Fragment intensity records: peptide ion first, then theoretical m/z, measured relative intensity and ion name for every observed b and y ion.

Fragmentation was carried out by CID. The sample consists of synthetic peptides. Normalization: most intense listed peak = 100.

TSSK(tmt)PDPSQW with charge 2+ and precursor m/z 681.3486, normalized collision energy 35
333.156;4 = y2
423.232;1 = b6^2
471.758;2 = b7^2
515.274;8 = b8^2
517.241;38 = y4
543.793;5 = y7^2
579.304;100 = b9^2
587.309;16 = y8^2
630.825;3 = y9^2
632.267;6 = y5
633.377;61 = b4
729.320;52 = y6
730.430;27 = b5
845.457;47 = b6
942.509;3 = b7
1029.541;10 = b8
1086.578;2 = y7
1157.600;1 = b9

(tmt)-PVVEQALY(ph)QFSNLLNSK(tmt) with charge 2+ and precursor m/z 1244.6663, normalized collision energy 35
376.276;17 = y1
426.291;38 = b2
463.308;22 = y2
525.360;43 = b3
576.335;4 = y8^2
577.351;48 = y3
640.364;1 = y9^2
654.402;74 = b4
690.435;43 = y4
761.879;2 = y10^2
782.461;90 = b5
803.519;37 = y5
818.421;3 = y11^2
853.498;100 = b6
917.562;44 = y6
966.582;99 = b7
982.490;11 = y14^2
1004.594;75 = y7
1081.558;9 = y16^2
1151.662;66 = y8
1209.612;78 = b8
1279.721;52 = y9
1337.670;57 = b9
1484.739;49 = b10
1522.750;58 = y10
1571.771;7 = b11
1635.834;49 = y11
1685.814;17 = b12
1706.872;40 = y12
1798.898;39 = b13
1834.930;4 = y13
1911.982;33 = b14
1963.973;6 = y14

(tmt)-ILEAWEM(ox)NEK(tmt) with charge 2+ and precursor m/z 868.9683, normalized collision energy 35
343.254;48 = b1
376.276;54 = y1
456.338;48 = b2
505.318;18 = y2
541.263;1 = y6^2
576.781;3 = y7^2
585.381;100 = b3
619.361;41 = y3
641.303;2 = y8^2
656.418;83 = b4
697.845;4 = y9^2
766.397;37 = y4
842.497;91 = b5
895.439;33 = y5
971.540;53 = b6
1081.519;42 = y6
1118.575;21 = b7
1152.556;65 = y7
1232.618;8 = b8
1281.598;29 = y8
1361.661;24 = b9
1394.682;38 = y9

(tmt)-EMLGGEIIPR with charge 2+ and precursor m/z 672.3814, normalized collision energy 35
272.172;19 = y2
359.213;38 = b1
385.256;5 = y3
490.253;36 = b2
498.340;73 = y4
603.337;34 = b3
627.382;4 = y5
660.359;12 = b4
684.404;7 = y6
717.380;15 = b5
741.425;50 = y7
846.423;100 = b6
854.509;35 = y8
959.507;65 = b7
985.550;47 = y9
1072.591;53 = b8
1169.644;6 = b9

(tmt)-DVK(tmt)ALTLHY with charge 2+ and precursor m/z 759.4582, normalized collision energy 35
319.140;20 = y2
345.197;13 = b1
432.224;4 = y3
436.784;4 = b4^2
444.266;3 = b2
493.326;10 = b5^2
533.272;6 = y4
537.829;1 = y7^2
543.850;51 = b6^2
587.363;9 = y8^2
600.392;68 = b7^2
646.356;14 = y5
668.921;100 = b8^2
717.393;6 = y6
801.523;8 = b3
872.561;9 = b4
985.645;18 = b5
1074.651;5 = y7
1086.692;19 = b6
1173.719;11 = y8
1199.776;36 = b7

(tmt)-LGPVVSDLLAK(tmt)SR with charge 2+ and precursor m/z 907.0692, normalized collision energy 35
343.254;22 = b1
400.276;21 = b2
458.811;6 = y6^2
497.328;3 = b3
559.840;3 = y8^2
596.397;23 = b4
609.374;2 = y9^2
619.409;7 = y3
658.909;1 = y10^2
690.446;13 = y4
695.465;24 = b5
707.435;9 = y11^2
735.946;26 = y12^2
776.497;17 = b11^2
782.497;9 = b6
803.530;10 = y5
820.013;15 = b12^2
897.524;61 = b7
916.614;100 = y6
1010.608;10 = b8
1031.641;12 = y7
1118.673;45 = y8
1123.692;11 = b9
1194.729;7 = b10
1217.741;25 = y9
1316.810;4 = y10
1413.863;32 = y11
1470.884;61 = y12
1551.987;4 = b11
1639.019;9 = b12

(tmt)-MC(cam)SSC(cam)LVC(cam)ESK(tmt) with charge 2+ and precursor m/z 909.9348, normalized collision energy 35
361.211;21 = b1
376.276;19 = y1
426.228;1 = y5^2
463.308;51 = y2
521.241;19 = b2
592.350;20 = y3
608.273;15 = b3
649.818;5 = y9^2
695.305;19 = b4
729.833;2 = y10^2
752.381;100 = y4
851.449;49 = y5
855.336;50 = b5
964.534;36 = y6
968.420;53 = b6
1067.489;71 = b7
1124.564;23 = y7
1211.596;22 = y8
1227.519;17 = b8
1298.628;20 = y9
1356.562;33 = b9
1443.594;13 = b10
1458.659;37 = y10

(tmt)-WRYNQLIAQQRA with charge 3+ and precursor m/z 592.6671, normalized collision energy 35
187.611;2 = y3^2
246.156;2 = y2
286.679;10 = b2^2
287.159;3 = y5^2
343.701;8 = y6^2
368.211;5 = b3^2
374.215;5 = y3
400.243;3 = y7^2
416.250;17 = b1
425.232;23 = b4^2
464.272;8 = y8^2
489.261;52 = b5^2
502.273;42 = y4
521.294;35 = y9^2
545.803;97 = b6^2
572.351;40 = b2
573.310;100 = y5
602.345;52 = b7^2
637.864;47 = b8^2
680.876;8 = y11^2
686.394;72 = y6
701.893;77 = b9^2
735.414;3 = b3
765.923;27 = b10^2
799.478;23 = y7
849.457;5 = b4
927.537;7 = y8
977.515;5 = b5
1041.580;3 = y9
1090.599;5 = b6
1203.684;2 = b7
1204.643;5 = y10
1274.721;2 = b8

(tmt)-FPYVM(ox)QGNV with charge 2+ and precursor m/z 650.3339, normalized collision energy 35
232.129;5 = y2
289.151;5 = y3
377.239;62 = b1
417.209;23 = y4
474.291;3 = b2
564.245;59 = y5
637.355;36 = b3
663.313;15 = y6
736.423;100 = b4
883.459;79 = b5
923.429;36 = y8
1011.517;23 = b6
1068.539;18 = b7

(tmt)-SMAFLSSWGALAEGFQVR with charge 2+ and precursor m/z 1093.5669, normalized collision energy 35
317.202;5 = b1
402.246;5 = y3
448.243;27 = b2
519.280;51 = b3
549.314;4 = y4
606.336;58 = y5
666.348;79 = b4
704.354;1 = y13^2
735.378;21 = y6
779.432;67 = b5
806.416;34 = y7
834.431;2 = y15^2
866.464;41 = b6
919.500;25 = y8
935.469;28 = y17^2
953.496;23 = b7
990.537;21 = y9
1047.558;75 = y10
1139.576;13 = b8
1196.597;23 = b9
1233.637;47 = y11
1267.634;36 = b10
1320.670;58 = y12
1380.718;34 = b11
1407.702;100 = y13
1451.755;21 = b12
1520.786;51 = y14
1580.798;39 = b13
1637.819;5 = b14
1667.854;45 = y15
1738.891;26 = y16
1784.888;8 = b15
1869.932;12 = y17
1912.947;4 = b16

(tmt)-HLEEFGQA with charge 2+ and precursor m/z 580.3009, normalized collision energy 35
218.114;2 = y2
275.135;4 = y3
367.229;2 = b1
369.703;3 = b4^2
422.203;5 = y4
443.237;13 = b5^2
471.748;17 = b6^2
480.313;38 = b2
535.777;100 = b7^2
551.246;4 = y5
609.356;8 = b3
738.398;17 = b4
793.373;2 = y7
885.467;20 = b5
942.488;13 = b6

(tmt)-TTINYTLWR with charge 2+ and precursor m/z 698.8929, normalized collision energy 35
288.169;5 = y4^2
331.218;17 = b1
361.198;9 = y2
369.700;3 = y5^2
426.722;5 = y6^2
432.266;12 = b2
474.282;9 = y3
483.264;6 = y7^2
533.788;5 = y8^2
545.350;17 = b3
575.330;12 = y4
659.393;100 = b4
738.393;12 = y5
822.456;18 = b5
852.436;25 = y6
923.504;29 = b6
965.520;20 = y7
1036.588;49 = b7
1066.568;29 = y8
1222.667;29 = b8

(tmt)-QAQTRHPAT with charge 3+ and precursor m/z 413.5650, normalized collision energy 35
288.155;17 = y3
358.229;3 = b1
476.270;100 = b6^2
524.796;3 = b7^2
560.315;34 = b8^2